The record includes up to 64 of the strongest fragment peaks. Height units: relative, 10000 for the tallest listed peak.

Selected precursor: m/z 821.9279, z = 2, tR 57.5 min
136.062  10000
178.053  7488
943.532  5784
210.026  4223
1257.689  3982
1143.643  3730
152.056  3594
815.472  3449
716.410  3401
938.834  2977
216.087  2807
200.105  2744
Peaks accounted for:
y6 716.410
y7 +V 815.472
y8 +Q 943.532
y10 +TV 1143.643
y11 +N 1257.689
b2 +AQ 200.105
Sequence: AQDANTVQVAKDVQR
Probability correct: 90%
Chemical formula: C67H115N23O25
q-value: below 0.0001
Observed mass: 1641.841 Da
Stretches of unproven order: A1-Q2, D3-A4, T6-V7, A10-R15

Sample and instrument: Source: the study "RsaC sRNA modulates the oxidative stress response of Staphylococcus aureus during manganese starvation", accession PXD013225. Material from Staphylococcus aureus was analysed. Sample details: material: cytoplasmic proteins; method: label-free nanoLC-MS/MS. For digestion, trypsin was used.